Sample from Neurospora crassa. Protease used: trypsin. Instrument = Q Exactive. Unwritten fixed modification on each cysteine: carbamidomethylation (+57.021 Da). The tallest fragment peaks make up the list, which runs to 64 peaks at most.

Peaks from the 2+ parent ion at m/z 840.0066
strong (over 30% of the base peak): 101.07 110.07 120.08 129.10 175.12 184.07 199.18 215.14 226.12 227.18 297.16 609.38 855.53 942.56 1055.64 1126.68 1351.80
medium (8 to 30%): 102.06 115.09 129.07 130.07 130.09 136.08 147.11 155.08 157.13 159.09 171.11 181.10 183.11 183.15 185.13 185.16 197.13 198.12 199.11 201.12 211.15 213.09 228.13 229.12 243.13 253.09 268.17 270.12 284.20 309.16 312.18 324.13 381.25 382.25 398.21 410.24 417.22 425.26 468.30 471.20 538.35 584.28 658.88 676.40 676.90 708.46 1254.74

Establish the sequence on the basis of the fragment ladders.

The precursor sits at m/z 840.0066 with charge 2+, so the neutral mass is 1677.999 Da.

Beginning at water plus a proton (19.018), read the y ions from the C-terminus:
y1 175.12: +156.10 = R
y2 312.18: +137.06 = H
y3 425.26: +113.08 = L/I
y4 538.35: +113.09 = L/I
y5 609.38: +71.03 = A
y6 708.46: +99.08 = V
y7 855.53: +147.07 = F
y8 942.56: +87.03 = S
y9 1055.64: +113.08 = L/I
y10 1126.68: +71.04 = A
y12 1351.80: +225.12 = perhaps P + Q (order unknown)
From the last y ion up to MH+: 327.21 = unidentified residues

Take a proton (1.007) as the start and read the b series from the N-terminus:
b2 227.18: +226.17 = possibly L/I + L/I
b ion 1254.74: +1027.56 = unidentified residues
Step from the final b ion to the whole peptide (MH+ - H2O): 406.26 = unidentified residues

From b 227.18, y 1351.80 and the neutral mass: 101.03 = T

Sequence with mass gaps: [gap 226.17]T[gap 225.12]ALSFVALLHR. Leu and Ile weigh the same, so both are written L.

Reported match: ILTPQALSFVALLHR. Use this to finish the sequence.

226.17: IL, 226.168 by calculation
225.12: PQ, 225.111 by calculation
Peptide mass: 1677.993 Da (calculated).

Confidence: 0.99
Peak identities: [(101.07, "Q immonium"), (110.07, "H immonium"), (120.08, "F immonium"), (157.13, "int AL-CO"), (171.11, "int VA"), (175.12, "y1"), (181.10, "int TP-H2O"), (183.11, "int LS-H2O"), (185.13, "int AL"), (197.13, "int LT-H2O"), (198.12, "int PQ-CO"), (199.11, "int TP"), (199.18, "a2"), (201.12, "int LS"), (215.14, "int LT"), (226.12, "int PQ"), (227.18, "b2"), (284.20, "int VAL"), (297.16, "int PQA"), (312.18, "y2"), (398.21, "int TPQA"), (410.24, "int PQAL"), (425.26, "y3"), (538.35, "y4"), (609.38, "y5"), (676.40, "y12^2+"), (708.46, "y6"), (855.53, "y7"), (942.56, "y8"), (1055.64, "y9"), (1126.68, "y10"), (1254.74, "b12"), (1351.80, "y12")]